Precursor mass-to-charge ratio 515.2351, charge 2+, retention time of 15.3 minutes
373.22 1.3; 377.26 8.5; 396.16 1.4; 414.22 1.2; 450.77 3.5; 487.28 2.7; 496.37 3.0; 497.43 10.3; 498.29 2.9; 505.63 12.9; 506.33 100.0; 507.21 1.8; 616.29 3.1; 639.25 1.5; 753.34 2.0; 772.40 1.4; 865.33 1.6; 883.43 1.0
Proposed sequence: EFHENPEK
Match confidence: 0.99
Chemical formula: C45H64N12O16 | Matched intensity: 79% | Bonds covered: 5 of 7 | Neutral mass: 1028.456 Da
Identified fragments: 373.22 [y3] | 377.26 [y6++] | 396.16 [b3-H2O] | 414.22 [b3] | 450.77 [y7++] | 487.28 [y4] | 506.33 [precursor-H2O++] | 616.29 [y5] | 639.25 [b5-H2O] | 753.34 [y6] | 865.33 [b7-H2O]

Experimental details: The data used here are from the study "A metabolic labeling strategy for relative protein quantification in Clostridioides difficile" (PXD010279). The analysed material came from Clostridioides difficile 630. The sample: strain: 630Δerm; material: cells; extract: cytosolic protein fraction; medium: brain heart infusion (BHI) complex medium; time: late exponential phase; internal standard: 15N-labelled cells grown on 15N-CDCM. The digestion used trypsin. Data were collected with CID fragmentation on LTQ Orbitrap Velos. Fragment tolerance: 0.5 m/z.